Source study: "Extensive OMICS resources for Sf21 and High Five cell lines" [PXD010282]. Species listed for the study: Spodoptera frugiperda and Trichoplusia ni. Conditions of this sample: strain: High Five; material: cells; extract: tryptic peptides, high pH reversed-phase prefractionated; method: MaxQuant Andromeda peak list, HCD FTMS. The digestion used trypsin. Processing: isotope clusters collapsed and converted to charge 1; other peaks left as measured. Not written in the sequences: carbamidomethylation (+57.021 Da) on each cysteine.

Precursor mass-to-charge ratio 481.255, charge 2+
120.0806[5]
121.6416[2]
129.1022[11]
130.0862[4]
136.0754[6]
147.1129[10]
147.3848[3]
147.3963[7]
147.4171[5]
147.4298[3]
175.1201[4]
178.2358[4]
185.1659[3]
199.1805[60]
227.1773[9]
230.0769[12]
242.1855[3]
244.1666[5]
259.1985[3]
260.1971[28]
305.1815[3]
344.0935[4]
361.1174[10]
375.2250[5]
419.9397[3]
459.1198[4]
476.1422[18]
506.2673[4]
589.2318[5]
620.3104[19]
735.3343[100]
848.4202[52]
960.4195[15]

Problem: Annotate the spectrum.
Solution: [(147.1129, "y1"), (260.1971, "y2"), (375.2250, "y3"), (506.2673, "y4"), (620.3104, "y5"), (735.3343, "y6"), (848.4202, "y7"), (227.1773, "b2"), (129.1022, "y1-H2O"), (130.0862, "y1-NH3"), (242.1855, "y2-H2O"), (199.1805, "a2"), (230.0769, "internal-DN"), (361.1174, "internal-DNM"), (476.1422, "internal-DNMD")]

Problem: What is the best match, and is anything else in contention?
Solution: {"LLDNMDLK": "firm, 99%"}

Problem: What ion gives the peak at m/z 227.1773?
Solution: The ion b2 gives the peak at m/z 227.1773; it corresponds to the first 2 residues (LL), charge 1+.

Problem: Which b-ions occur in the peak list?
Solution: b2.

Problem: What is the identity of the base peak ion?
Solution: m/z 735.3343 is due to y6, that is, the last 6 residues (DNMDLK), charge 1+.